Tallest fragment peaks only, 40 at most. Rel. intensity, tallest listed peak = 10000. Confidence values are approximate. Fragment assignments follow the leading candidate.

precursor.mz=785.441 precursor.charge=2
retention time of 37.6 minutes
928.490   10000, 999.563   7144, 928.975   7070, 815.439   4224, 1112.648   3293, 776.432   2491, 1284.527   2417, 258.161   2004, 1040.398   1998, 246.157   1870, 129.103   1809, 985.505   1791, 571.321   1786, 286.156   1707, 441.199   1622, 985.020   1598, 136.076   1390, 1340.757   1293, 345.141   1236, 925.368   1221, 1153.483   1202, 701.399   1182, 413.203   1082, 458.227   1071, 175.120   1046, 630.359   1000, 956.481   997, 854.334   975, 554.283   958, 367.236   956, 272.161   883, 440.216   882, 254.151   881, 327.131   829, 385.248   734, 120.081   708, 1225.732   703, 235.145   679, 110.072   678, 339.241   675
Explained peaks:
175.120,y1
246.157,y2
327.131,b3-H2O
345.141,b3
440.216,b4-H2O
441.199,b4-NH3
458.227,b4
554.283,b5-NH3
630.359,y6
701.399,y7
776.432,precursor-H2O^2
815.439,y8
999.563,y10
1112.648,y11
1225.732,y12
1340.757,y13
Best candidate: QTDLLALNAAIEAAR, probability 99%
Formula: C67H116N20O23 | Calculated monoisotopic mass: 1568.8522 Da | Explained intensity: 41% | Protein match: Methyl-accepting chemotaxis protein (DVU_1962, Q72AN0) | Location: 531-545 | Protein's organism: Nitratidesulfovibrio vulgaris | Precursor neutral mass: 1568.867 Da | Order not fixed by the main ion series: Q1-T2, A6-L7, A10-A13

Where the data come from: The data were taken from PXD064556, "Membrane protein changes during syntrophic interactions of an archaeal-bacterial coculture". Organisms in this study: Nitratidesulfovibrio vulgaris str. Hildenborough and Methanococcus maripaludis S2. Digestion was done with trypsin. MS instrument: Orbitrap Exploris 480 | fragmentation: HCD.